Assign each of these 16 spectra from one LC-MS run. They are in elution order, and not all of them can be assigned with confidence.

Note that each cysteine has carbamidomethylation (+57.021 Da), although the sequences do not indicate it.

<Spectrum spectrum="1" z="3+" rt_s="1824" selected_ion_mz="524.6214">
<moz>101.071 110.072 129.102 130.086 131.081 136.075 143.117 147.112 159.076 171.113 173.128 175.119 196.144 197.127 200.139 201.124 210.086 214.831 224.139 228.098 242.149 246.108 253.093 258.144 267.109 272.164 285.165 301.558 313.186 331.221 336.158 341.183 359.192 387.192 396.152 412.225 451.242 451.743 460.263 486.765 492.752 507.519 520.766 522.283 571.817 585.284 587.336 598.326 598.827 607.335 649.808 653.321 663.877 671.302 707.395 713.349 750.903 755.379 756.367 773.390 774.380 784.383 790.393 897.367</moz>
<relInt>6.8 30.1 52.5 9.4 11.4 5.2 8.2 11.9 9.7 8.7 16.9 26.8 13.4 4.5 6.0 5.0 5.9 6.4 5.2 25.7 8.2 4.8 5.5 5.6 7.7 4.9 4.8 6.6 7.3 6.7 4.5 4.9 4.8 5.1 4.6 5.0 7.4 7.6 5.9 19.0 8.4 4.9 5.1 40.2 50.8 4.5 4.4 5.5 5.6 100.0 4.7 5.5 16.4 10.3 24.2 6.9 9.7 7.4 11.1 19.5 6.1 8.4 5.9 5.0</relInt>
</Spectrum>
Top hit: ASSIAVAAKPSE(+14.02)E(+14.02)QR, probability 80%; none of these, probability 20%
What each peak is:
101.071  immonium Q
131.081  a2
143.117  internal AV-CO
159.076  b2
171.113  internal AV
173.128  internal SI-CO
175.119  y1
200.139  internal AK
201.124  internal SI
228.098  b3-H2O
242.149  internal AVA
246.108  b3
272.164  internal SIA
313.186  internal KPS
341.183  b4-H2O
359.192  b4
387.192  y6^2
412.225  b5-H2O
451.242  y7^2
451.743  y7^2+i
486.765  y8^2
522.283  y9^2
571.817  y10^2
598.326  y11-H2O^2
598.827  y11-NH3^2
607.335  y11^2
663.877  y12^2
707.395  y13^2
750.903  y14^2
755.379  y6-H2O
756.367  y6-NH3
773.390  y6

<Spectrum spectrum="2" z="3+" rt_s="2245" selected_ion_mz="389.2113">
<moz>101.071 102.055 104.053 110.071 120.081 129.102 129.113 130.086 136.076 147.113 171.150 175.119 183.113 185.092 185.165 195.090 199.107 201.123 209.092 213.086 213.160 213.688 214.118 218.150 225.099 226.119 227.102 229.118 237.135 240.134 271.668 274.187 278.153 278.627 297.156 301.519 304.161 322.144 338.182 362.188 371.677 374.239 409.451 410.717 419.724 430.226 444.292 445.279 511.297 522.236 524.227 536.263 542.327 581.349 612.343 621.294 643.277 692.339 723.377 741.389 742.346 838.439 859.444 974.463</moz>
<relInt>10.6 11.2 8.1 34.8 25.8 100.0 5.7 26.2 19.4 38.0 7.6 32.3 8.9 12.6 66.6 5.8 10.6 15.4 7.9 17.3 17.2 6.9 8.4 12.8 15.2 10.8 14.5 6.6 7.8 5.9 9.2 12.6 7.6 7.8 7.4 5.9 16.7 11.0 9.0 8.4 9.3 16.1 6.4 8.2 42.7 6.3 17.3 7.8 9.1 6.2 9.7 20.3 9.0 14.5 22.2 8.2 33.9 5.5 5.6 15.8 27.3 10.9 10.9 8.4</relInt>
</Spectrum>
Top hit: VLDPETHGVAK, probability 99%
Modifications: none
From protein: Sorting nexin-3 (DPMN_043234, A0A9D4D1Z1)
Order not fixed by the main ion series: V1-L2, G8-V9
What each peak is:
102.055  immonium E
110.071  immonium H
129.102  y1-H2O
130.086  y1-NH3
147.113  y1
185.165  a2
201.123  y2-NH3
213.160  b2
218.150  y2
362.188  y7-H2O^2
374.239  y4
410.717  y8-H2O^2
419.724  y8^2
511.297  y5
612.343  y6
621.294  internal PETHGV
723.377  y7-H2O
741.389  y7
838.439  y8

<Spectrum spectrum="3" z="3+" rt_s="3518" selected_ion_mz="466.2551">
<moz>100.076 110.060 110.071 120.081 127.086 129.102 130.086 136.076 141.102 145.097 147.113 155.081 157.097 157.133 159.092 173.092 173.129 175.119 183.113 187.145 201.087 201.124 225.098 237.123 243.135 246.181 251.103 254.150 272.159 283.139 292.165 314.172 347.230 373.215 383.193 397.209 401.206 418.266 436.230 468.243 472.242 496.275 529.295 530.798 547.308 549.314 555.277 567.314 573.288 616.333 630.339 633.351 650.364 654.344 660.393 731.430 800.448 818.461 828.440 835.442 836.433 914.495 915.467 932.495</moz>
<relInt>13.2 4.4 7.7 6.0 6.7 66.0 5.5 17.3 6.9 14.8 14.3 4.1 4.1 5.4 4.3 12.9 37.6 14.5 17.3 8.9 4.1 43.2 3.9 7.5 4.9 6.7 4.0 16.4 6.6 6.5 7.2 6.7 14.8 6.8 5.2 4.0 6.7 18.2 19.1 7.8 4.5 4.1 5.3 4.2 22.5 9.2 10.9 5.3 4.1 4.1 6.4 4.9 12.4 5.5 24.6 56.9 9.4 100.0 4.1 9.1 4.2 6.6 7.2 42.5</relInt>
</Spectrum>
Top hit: ATYKPGQTINFR at M+1, probability 90%
Modifications: none
Order not fixed by the main ion series: A1-T2, G6-Q7, N10-F11
What each peak is:
120.081  immonium F
136.076  immonium Y
145.097  a2
155.081  b2-H2O
173.092  b2
175.119  y1
283.139  internal PGQ
436.230  y3
530.798  y9^2
549.314  y4
650.364  y5
654.344  y11-NH3^2
835.442  y7
915.467  y8-NH3
932.495  y8

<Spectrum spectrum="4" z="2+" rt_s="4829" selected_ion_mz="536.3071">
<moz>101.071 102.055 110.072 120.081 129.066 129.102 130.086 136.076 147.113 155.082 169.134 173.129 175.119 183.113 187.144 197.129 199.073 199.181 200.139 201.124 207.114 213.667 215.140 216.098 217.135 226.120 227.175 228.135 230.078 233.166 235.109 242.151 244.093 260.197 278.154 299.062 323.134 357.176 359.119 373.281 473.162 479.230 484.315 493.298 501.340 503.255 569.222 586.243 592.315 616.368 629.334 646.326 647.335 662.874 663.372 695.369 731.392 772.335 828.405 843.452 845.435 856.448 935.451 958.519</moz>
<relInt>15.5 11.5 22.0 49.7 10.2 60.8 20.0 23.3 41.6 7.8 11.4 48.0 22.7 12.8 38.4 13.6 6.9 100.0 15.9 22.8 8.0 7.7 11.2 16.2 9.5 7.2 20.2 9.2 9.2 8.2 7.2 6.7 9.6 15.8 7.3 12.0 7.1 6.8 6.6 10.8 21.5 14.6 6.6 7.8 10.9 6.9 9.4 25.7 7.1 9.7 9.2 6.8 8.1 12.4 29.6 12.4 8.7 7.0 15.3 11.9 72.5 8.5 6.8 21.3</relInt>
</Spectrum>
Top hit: LLNDDQLLK, probability 99%
Modifications: none
From protein: F-actin-capping protein subunit alpha (DPMN_121042, A0A9D4GM09)
Order not fixed by the main ion series: none
What each peak is:
101.071  immonium Q
129.102  y1-H2O
130.086  y1-NH3
147.113  y1
199.181  a2
227.175  b2
260.197  y2
357.176  internal DQL
359.119  internal DDQ
373.281  y3
473.162  internal NDDQ
484.315  y4-NH3
501.340  y4
616.368  y5
731.392  y6
828.405  y7-NH3
845.435  y7
958.519  y8

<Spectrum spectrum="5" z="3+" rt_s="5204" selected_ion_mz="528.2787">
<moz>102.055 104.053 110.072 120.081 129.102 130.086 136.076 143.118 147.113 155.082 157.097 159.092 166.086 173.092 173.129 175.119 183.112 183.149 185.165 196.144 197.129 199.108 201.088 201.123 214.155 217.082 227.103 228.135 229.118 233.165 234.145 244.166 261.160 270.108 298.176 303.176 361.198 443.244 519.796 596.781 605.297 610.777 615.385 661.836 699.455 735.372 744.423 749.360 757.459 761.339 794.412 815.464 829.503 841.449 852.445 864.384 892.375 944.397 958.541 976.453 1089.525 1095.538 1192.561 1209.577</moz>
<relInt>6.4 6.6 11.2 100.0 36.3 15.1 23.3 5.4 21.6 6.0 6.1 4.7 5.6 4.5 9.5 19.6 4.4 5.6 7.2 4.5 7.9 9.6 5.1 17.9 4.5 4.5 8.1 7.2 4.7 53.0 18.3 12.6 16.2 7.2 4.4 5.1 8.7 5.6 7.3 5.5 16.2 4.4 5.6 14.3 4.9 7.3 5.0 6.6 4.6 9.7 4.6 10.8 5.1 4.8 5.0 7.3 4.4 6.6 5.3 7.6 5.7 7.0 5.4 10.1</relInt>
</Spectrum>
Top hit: LFINNEFRD(+14.02)SVSK, probability 55%; LFINNEFR(+14.02)DSVSK, probability 20%; LFINNE(+14.02)FRDSVSK, probability 10%
The doubt is over which residue is modified.
From protein: aldehyde dehydrogenase (NAD(+)) (DPMN_103504, A0A9D4HA63)
What each peak is, taking the likeliest candidate:
102.055  immonium E
120.081  immonium F
129.102  y1-H2O
130.086  y1-NH3
147.113  y1
217.082  internal D(+14.02)S
228.135  internal IN
233.165  a2
234.145  y2
261.160  b2
596.781  y10-NH3^2
605.297  y10^2
661.836  y11^2
735.372  y12^2
852.445  y7
1095.538  y9
1192.561  y10-NH3
1209.577  y10

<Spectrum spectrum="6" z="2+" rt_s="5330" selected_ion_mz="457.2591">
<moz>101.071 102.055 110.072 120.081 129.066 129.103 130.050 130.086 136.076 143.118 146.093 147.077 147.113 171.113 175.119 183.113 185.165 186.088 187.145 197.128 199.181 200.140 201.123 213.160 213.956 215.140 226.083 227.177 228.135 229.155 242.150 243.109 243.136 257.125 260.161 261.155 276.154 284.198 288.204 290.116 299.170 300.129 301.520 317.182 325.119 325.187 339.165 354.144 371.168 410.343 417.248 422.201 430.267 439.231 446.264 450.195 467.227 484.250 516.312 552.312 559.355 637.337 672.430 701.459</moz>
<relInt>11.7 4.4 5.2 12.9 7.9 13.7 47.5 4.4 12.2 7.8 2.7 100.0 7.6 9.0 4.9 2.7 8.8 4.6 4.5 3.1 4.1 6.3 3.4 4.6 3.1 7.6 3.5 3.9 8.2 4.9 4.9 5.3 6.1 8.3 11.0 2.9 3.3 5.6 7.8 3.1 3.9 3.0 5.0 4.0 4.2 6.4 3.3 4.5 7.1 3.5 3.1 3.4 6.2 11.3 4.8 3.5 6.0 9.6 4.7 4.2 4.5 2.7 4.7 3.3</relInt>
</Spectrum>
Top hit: AGQNIIGLQ, probability 99%
Modifications: none
From protein: Transgelin (DPMN_050046, A0A9D4CG07)
Order not fixed by the main ion series: A1-G2
What each peak is:
101.071  a2
129.066  b2
130.050  y1-NH3
143.118  internal IG-CO
147.077  y1
171.113  internal IG
186.088  internal GQ
199.181  internal II-CO
200.140  internal NI-CO
227.177  internal II
228.135  internal NI
242.150  y2-H2O
243.109  internal QN
243.136  y2-NH3
257.125  b3
260.161  y2
284.198  internal IIG
299.170  y3-H2O
300.129  internal GQN
317.182  y3
354.144  b4-NH3
371.168  b4
430.267  y4
467.227  b5-NH3
484.250  b5
637.337  b7-NH3

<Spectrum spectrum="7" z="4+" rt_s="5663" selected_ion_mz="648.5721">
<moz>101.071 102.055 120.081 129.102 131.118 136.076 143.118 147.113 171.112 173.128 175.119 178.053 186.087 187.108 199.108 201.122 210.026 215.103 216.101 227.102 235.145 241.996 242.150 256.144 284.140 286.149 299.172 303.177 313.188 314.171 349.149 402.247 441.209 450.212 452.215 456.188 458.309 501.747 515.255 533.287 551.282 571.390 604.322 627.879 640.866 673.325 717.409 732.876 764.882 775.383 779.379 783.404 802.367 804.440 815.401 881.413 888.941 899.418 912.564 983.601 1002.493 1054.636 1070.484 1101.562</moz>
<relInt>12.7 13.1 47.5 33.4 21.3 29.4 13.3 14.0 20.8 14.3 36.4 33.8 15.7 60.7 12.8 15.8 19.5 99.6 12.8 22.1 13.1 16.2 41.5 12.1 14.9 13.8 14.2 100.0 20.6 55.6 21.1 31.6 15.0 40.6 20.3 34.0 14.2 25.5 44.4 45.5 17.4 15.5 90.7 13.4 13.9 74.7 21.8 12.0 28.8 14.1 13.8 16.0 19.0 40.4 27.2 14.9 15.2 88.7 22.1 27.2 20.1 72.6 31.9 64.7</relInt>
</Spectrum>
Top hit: IGICHGHQVVPWGDTESLAMVQR at M+1, probability 99%
Modifications: only the fixed ones
From protein: Vacuolar protein sorting-associated protein 29 (DPMN_033991, A0A9D4M724)
Order not fixed by the main ion series: I1-G2, I3-Q8, P11-E16
What each peak is:
101.071  immonium Q
102.055  immonium E
143.118  a2
171.112  b2
175.119  y1
286.149  y2-NH3
303.177  y2
402.247  y3
452.215  b8^2
456.188  internal PWGD
501.747  b9^2
533.287  y4
551.282  b10^2
604.322  y5
717.409  y6
804.440  y7
1002.493  b9
1101.562  b10

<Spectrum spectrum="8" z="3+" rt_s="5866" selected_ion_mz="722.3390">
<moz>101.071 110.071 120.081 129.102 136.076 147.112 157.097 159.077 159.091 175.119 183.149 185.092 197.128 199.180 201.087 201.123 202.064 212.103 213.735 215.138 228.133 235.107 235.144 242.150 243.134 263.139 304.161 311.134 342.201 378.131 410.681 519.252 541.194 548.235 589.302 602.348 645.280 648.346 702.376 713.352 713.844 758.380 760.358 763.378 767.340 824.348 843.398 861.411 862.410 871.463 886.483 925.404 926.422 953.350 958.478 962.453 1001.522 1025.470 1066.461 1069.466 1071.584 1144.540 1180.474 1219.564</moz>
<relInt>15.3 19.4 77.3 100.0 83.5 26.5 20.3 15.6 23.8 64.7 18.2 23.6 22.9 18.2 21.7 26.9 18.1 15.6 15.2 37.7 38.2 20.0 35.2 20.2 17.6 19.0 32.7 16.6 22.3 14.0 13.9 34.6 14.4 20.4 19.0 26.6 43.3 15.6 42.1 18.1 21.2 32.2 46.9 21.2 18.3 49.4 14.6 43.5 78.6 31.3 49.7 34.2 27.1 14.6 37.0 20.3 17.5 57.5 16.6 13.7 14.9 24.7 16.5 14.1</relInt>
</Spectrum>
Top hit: KVWAYDFDLTTGTM(+15.99)TNER at M+1, probability 99%
Modifications: oxidation on M14
From protein: Regucalcin (DPMN_192708, A0A9D4BFX8)
Order not fixed by the main ion series: K1-Y5, F7-D8, L9-T10, T13-M14, T15-N16
What each peak is:
120.081  immonium F
136.076  immonium Y
159.091  immonium W
175.119  y1
304.161  y2
378.131  internal DFD
519.252  y4
541.194  internal YDFD
648.346  b5
760.358  y7-CH4SO
763.378  b6
767.340  y6
824.348  y7
861.411  y8-CH4SO
862.410  y8-CH4SO+i
925.404  y8
962.453  y9-CH4SO
1025.470  b8

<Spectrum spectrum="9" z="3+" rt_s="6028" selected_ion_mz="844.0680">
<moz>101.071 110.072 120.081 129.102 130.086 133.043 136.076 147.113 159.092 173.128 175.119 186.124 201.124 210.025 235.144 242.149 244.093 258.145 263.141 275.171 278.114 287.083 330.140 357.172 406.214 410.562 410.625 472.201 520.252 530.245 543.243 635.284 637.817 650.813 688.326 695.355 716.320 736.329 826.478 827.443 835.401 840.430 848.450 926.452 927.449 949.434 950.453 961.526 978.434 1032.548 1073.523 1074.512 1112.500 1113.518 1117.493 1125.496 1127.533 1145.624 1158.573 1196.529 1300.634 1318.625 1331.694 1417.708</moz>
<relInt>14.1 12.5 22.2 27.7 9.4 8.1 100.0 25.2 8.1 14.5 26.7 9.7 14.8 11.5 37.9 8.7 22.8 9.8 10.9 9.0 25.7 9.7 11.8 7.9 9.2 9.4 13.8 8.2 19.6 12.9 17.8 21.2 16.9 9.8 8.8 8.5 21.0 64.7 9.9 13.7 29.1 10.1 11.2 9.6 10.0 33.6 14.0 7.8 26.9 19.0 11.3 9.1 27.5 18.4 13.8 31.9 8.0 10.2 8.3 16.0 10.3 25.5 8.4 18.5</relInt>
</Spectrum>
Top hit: VYQGMHPIFTSGVYNVTDNMQK at M+1, probability 99%
Modifications: none
From protein: Phosphatidylinositol-3,4,5-trisphosphate 3-phosphatase (DPMN_187074, A0A9D4IA44)
Order not fixed by the main ion series: V1-Y2, Q3-H6, P7-I8, T10-G12
What each peak is:
101.071  immonium Q
110.072  immonium H
120.081  immonium F
129.102  y1-H2O
130.086  y1-NH3
136.076  immonium Y
147.113  y1
173.128  internal VT-CO
201.124  internal VT
235.144  a2
258.145  y2-NH3
263.141  b2
275.171  y2
278.114  internal YN
406.214  y3
520.252  y4
635.284  y5
650.813  b12-H2O^2
688.326  a6
716.320  b6
736.329  y6
835.401  y7
926.452  b8
927.449  b8+i
949.434  y8
1073.523  b9
1112.500  y9
1300.634  b12-H2O
1318.625  b12
1417.708  b13

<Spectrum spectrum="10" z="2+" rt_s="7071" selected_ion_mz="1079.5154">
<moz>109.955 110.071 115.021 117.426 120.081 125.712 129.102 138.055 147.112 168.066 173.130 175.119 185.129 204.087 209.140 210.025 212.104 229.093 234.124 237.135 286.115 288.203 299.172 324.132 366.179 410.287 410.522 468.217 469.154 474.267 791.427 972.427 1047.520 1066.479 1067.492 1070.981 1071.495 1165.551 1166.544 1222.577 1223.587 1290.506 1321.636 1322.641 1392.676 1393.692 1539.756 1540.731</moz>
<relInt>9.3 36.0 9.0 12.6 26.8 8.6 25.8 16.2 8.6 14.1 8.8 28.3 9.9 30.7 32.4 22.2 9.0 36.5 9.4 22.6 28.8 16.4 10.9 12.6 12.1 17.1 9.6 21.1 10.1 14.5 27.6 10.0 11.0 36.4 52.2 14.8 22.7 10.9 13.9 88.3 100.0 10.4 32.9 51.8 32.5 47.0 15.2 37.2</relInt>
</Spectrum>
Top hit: NNGMSIFAVGVGNGYNSGELR at M+2, probability 99%
Modifications: none
Order not fixed by the main ion series: M4-I6, G12-S17, G18-E19
What each peak is:
120.081  immonium F
175.119  y1
229.093  b2
286.115  b3
288.203  y2
474.267  y4
1066.479  y10
1067.492  y10+i
1165.551  y11
1166.544  y11+i
1222.577  y12
1223.587  y12+i
1321.636  y13
1322.641  y13+i
1392.676  y14
1539.756  y15

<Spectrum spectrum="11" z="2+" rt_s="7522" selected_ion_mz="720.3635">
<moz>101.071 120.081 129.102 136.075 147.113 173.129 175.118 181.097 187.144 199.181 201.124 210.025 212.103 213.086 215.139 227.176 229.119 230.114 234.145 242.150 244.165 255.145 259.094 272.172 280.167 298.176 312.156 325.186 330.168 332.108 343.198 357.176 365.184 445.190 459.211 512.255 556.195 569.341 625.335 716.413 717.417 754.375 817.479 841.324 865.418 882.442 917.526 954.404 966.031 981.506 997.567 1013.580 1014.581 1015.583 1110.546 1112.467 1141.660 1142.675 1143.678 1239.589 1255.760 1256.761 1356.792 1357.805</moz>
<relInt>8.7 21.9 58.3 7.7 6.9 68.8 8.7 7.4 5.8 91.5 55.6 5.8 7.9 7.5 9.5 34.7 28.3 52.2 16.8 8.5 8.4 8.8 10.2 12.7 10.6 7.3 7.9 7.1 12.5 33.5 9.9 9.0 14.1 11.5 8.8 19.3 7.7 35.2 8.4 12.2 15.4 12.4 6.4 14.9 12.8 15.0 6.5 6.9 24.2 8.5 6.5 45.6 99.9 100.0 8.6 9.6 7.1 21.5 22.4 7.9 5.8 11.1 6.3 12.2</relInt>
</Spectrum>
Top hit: TVQ(+0.98)EVSSM(+15.99)LGFPK, probability 85%; none of these, probability 15%
Modifications: deamidation on Q3 and oxidation on M8
From protein: TLDc domain-containing protein (DPMN_152246, A0A9D4FLG5)
Order not fixed by the main ion series: T1-V2, S6-F11
What each peak is:
120.081  immonium F
129.102  y1-H2O
147.113  y1
173.129  a2
201.124  b2
244.165  y2
312.156  b3-H2O
330.168  b3
459.211  b4
865.418  y8-NH3
882.442  y8
981.506  y9
1110.546  y10
1239.589  y11

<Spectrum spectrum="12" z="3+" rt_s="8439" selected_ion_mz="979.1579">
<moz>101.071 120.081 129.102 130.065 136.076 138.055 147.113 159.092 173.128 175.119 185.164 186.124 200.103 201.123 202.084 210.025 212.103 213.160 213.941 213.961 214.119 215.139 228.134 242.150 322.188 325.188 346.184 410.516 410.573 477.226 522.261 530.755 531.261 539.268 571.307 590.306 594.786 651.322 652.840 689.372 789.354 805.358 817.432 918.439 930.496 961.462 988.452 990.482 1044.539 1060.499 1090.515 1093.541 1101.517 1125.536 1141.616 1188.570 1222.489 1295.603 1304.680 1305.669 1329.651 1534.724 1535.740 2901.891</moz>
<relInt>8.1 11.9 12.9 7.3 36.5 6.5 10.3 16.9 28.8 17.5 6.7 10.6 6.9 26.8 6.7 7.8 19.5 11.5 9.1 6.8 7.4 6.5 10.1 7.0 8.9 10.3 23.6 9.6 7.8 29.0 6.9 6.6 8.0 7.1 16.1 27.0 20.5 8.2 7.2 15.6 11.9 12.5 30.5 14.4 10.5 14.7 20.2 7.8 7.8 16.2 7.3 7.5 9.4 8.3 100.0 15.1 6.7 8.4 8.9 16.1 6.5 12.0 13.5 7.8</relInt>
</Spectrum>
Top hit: SVTGGCKDIAAQLIDDYPNVQVIMGGGR at M+1, probability 90%
Modifications: only the fixed ones
From protein: Alkaline phosphatase (DPMN_056982, A0A9D4CUG7)
Order not fixed by the main ion series: S1-D8, I14-V20
What each peak is:
101.071  immonium Q
136.076  immonium Y
175.119  y1
346.184  y4
477.226  y5
530.755  b11^2
531.261  b11^2+i
590.306  y6
594.786  b12^2
651.322  b13^2
689.372  y7
805.358  b8
817.432  y8
918.439  b9
1060.499  b11
1188.570  b12

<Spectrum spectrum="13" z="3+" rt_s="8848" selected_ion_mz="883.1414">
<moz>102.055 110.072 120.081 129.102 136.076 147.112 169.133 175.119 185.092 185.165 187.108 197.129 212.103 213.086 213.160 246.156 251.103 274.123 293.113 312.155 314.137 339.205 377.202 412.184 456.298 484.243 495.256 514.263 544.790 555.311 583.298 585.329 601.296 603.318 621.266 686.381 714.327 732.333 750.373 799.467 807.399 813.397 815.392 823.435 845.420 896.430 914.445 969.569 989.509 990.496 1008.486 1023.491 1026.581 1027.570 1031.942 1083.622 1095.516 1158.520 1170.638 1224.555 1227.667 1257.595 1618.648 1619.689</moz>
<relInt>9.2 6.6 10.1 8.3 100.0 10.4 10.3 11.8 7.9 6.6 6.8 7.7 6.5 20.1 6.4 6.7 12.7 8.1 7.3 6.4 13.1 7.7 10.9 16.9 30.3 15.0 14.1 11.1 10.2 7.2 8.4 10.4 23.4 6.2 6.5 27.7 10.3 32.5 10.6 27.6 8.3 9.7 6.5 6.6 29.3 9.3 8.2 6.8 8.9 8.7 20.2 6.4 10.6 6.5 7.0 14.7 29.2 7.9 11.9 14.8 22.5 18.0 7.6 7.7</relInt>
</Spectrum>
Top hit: NPAEPLQGLSVVDVGSGGGLLTEPIAR at M+1, probability 99%
Modifications: none
From protein: Ubiquinone biosynthesis O-methyltransferase, mitochondrial (DPMN_055343, A0A9D4CPT3)
Order not fixed by the main ion series: N1-P2, A3-E4, P5-Q7, L9-V14, G19-L20, P24-I25
What each peak is:
102.055  immonium E
175.119  y1
212.103  b2
246.156  y2
339.205  internal PLQ
412.184  b4
456.298  y4
585.329  y5
686.381  y6
750.373  b7
799.467  y7
807.399  b8
969.569  y9
989.509  b10-H2O
990.496  b10-NH3
1026.581  y10
1083.622  y11
1170.638  y12
1227.667  y13

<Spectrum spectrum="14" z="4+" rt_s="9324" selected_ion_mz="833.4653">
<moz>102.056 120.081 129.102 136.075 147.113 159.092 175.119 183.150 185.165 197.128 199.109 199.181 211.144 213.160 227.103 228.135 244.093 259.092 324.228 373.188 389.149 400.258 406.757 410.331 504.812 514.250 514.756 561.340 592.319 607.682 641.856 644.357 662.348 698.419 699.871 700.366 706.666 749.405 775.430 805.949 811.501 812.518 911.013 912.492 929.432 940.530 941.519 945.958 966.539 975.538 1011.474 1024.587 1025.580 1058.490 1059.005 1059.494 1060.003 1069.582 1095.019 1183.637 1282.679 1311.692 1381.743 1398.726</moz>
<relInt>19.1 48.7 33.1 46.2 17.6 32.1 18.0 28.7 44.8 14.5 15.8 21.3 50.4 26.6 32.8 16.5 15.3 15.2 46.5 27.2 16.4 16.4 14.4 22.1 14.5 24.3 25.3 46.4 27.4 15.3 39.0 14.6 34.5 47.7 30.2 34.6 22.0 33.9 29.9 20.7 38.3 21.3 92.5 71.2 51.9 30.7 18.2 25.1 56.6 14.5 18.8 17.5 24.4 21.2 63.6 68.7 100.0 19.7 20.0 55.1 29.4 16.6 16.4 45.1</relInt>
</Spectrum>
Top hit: KGAITNILEENVVQPLLVSQSAIHLASETVR at M+1, probability 95%
Modifications: none
From protein: T-complex protein 1 subunit delta (DPMN_101754, A0A9D4LKH8)
Order not fixed by the main ion series: K1-I7, P15-L16, Q20-A22, A26-V30
What each peak is:
102.056  immonium E
120.081  b3-H2O^2
175.119  y1
183.150  internal PL-CO
185.165  internal LV-CO
211.144  internal PL
213.160  internal LV
228.135  internal NI
244.093  internal EN
259.092  internal EE
324.228  internal PLL
592.319  b11^2
607.682  y17^3
641.856  b12^2
662.348  y6
698.419  b7
699.871  y13^2
749.405  y14^2
775.430  y7
805.949  y15^2
811.501  b8
911.013  y17^2
912.492  y8
940.530  b9
966.539  y18-NH3^2
1024.587  y19^2
1025.580  y9
1069.582  b10
1183.637  b11
1282.679  b12
1311.692  y12
1381.743  b13
1398.726  y13

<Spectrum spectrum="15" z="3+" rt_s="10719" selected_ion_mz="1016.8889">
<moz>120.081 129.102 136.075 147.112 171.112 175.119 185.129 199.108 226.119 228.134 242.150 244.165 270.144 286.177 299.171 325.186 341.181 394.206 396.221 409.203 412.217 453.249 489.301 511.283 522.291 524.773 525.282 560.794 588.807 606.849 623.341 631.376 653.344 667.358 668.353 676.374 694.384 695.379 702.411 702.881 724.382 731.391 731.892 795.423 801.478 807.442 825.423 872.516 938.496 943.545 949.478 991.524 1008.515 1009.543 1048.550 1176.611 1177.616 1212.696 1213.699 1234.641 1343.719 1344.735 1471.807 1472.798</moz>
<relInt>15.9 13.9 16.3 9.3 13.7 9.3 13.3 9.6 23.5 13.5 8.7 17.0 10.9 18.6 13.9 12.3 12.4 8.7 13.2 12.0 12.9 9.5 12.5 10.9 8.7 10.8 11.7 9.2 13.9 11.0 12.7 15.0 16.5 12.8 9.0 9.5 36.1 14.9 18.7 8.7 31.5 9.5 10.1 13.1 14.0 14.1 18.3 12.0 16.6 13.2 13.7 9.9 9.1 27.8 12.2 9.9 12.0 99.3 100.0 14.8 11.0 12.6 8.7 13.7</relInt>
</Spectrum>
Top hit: AITPPDVLMAPQVAGLGAMPTAAAVAAAAVTAK at M+3, probability 99%
Modifications: none
From protein: RRM domain-containing protein (DPMN_160408, A0A9D4EMS3)
Order not fixed by the main ion series: A1-I2, P4-V7, L8-M9, P11-Q12, V13-L16, G17-A18, P20-A22, A29-A32
What each peak is:
129.102  y1-H2O
147.112  y1
185.129  b2
228.134  internal VAG
242.150  internal AGL
270.144  internal PTA
286.177  b3
299.171  internal QVA
325.186  internal PQV
341.181  internal PTAA
396.221  internal APQV
412.217  internal PTAAA
489.301  y5
511.283  internal PTAAAV
522.291  internal PPDVL
606.849  y14^2
631.376  y7
676.374  b7-H2O
694.384  b7
702.411  y8
801.478  y9
872.516  y10
938.496  b9
943.545  y11
991.524  b10-H2O
1009.543  b10
1212.696  y14
1213.699  y14+i
1234.641  b12
1343.719  y15
1471.807  y17
1472.798  y17+i

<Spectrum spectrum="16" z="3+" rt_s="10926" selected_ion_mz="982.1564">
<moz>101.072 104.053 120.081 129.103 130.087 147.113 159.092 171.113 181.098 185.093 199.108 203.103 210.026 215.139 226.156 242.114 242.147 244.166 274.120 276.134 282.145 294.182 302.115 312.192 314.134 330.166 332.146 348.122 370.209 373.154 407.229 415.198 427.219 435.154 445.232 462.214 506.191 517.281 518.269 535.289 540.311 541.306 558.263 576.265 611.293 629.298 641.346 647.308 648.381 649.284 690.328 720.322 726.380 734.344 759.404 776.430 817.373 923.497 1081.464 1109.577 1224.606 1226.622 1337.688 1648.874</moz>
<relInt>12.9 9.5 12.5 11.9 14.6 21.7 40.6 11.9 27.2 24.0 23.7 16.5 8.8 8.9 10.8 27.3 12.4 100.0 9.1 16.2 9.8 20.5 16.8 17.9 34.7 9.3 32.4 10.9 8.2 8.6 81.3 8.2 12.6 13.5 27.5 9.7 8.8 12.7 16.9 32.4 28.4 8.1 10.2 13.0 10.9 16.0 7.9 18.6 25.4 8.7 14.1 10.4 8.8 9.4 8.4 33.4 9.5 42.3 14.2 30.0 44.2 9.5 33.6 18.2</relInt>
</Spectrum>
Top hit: TTELMASTMDITPTILDWFQIQYPK at M+1, probability 99%
Modifications: none
From protein: Sulfatase N-terminal domain-containing protein (DPMN_099972, A0A9D4LFW4)
Order not fixed by the main ion series: T8-D10, I11-T12, P13-I15, Q20-I21
What each peak is:
101.072  immonium Q
104.053  immonium M
120.081  immonium F
129.103  y1-H2O
130.087  y1-NH3
147.113  y1
159.092  immonium W
171.113  internal TP-CO
181.098  internal TP-H2O
185.093  b2-H2O
199.108  internal TP
203.103  b2
215.139  internal IT
226.156  y2-H2O
244.166  y2
274.120  internal DW-CO
276.134  internal FQ
294.182  internal ITP-H2O
302.115  internal DW
312.192  internal ITP
314.134  b3-H2O
330.166  internal DIT
332.146  b3
348.122  internal TMD
370.209  internal QIQ
407.229  y3
415.198  internal LDW
427.219  b4-H2O
435.154  internal STMD
445.232  b4
462.214  internal WFQ
517.281  y4-H2O
535.289  y4
558.263  b5-H2O
576.265  b5
629.298  b6-H2O
647.308  b6
726.380  internal PTILDW
734.344  b7
759.404  y6-NH3
776.430  y6
817.373  b8-H2O
923.497  y7
1081.464  b10
1109.577  y8
1224.606  y9
1337.688  y10
1648.874  y13

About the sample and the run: Taxonomy: Dreissena rostriformis bugensis. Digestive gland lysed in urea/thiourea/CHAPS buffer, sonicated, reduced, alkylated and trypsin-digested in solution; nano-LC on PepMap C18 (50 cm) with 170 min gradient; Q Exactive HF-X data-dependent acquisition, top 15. Conditions of this sample: material: digestive gland. Digestion protease: trypsin. Which instrument? Q Exactive HF-X.